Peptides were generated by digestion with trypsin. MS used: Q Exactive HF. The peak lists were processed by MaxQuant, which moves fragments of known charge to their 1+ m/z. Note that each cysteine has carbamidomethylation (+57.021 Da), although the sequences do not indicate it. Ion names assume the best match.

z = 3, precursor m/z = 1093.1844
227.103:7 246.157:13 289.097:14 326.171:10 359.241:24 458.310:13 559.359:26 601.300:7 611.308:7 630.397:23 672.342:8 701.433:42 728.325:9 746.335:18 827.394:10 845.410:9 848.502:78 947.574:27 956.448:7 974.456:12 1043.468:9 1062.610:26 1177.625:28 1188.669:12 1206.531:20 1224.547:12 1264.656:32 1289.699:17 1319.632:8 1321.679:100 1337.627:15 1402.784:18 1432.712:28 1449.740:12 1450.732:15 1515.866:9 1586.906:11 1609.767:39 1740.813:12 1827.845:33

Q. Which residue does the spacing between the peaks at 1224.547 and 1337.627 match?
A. Taking the difference yields 113.080, in agreement with leucine or isoleucine (L/I), residue mass 113.084.

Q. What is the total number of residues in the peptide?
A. A total of 30 residues.

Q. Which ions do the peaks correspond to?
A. 246.157 -> y2 +AR, 359.241 -> y3 +L, 458.310 -> y4 +V, 559.359 -> y5 +T, 630.397 -> y6 +A, 701.433 -> y7 +A, 848.502 -> y8 +F, 947.574 -> y9 +V, 1177.625 -> y11 +DD, 1264.656 -> y12 +S, 1321.679 -> y13 +G, 1449.740 -> y14 +Q, 1609.767 -> y15 +C, 1740.813 -> y16 +M, 1827.845 -> y17 +S, 746.335 -> b7, 845.410 -> b8 +V, 974.456 -> b9 +E, 1224.547 -> b11 +SY, 1337.627 -> b12 +I, 728.325 -> b7-H2O, 827.394 -> b8-H2O, 956.448 -> b9-H2O, 1043.468 -> b10-H2O, 1206.531 -> b11-H2O, 1319.632 -> b12-H2O, 1432.712 -> b13-H2O, 227.103 -> internal PE, 289.097 -> internal CQ, 326.171 -> internal PEV, 1450.732 -> y14 iso1

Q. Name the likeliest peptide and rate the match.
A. DTFGPEVVESYIISMCQGSDDVFAATVLAR (very strong, 99%)

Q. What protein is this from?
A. Phosphoenolpyruvate carboxylase (ppc, A0ABY3Z4W4), residues 489 to 518.

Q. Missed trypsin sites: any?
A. Missed sites: 0.

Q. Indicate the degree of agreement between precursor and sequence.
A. The calculated m/z comes out at 1093.1846, for an error of -0.2 ppm.